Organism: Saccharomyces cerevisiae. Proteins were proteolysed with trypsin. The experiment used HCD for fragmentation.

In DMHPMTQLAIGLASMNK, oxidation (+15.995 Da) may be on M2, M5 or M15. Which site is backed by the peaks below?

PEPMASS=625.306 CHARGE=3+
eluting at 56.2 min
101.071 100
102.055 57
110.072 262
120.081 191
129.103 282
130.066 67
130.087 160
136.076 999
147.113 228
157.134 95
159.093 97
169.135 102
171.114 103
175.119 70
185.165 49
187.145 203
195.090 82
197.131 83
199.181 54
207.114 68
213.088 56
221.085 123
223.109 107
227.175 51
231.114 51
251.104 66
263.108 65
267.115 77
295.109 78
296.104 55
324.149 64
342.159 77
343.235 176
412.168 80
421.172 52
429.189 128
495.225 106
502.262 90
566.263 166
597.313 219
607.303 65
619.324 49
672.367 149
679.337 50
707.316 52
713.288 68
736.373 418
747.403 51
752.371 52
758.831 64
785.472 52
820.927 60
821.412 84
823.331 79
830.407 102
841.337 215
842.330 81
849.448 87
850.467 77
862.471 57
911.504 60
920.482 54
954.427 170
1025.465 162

The modification is assigned to M15: DMHPMTQLAIGLASM(+15.99)NK. On the basis of y7 at 736.373, b7 at 841.337 and b8 at 954.427, the site that fits is M15, not M5. M15, not M2, is consistent with y7 at 736.373, b7 at 841.337 and b8 at 954.427.

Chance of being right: 0.99
Peak annotations: 101.071 imm. Q | 110.072 imm. H | 129.103 y1-18 | 130.087 y1-17 | 147.113 y1 | 412.168 b7-18(2+) | 421.172 b7(2+) | 495.225 y4 | 502.262 y5-64 | 566.263 y5 | 672.367 y7-64 | 679.337 y6 | 713.288 b6 | 736.373 y7 | 823.331 b7-18 | 841.337 b7 | 849.448 y8 | 920.482 y9 | 954.427 b8 | 1025.465 b9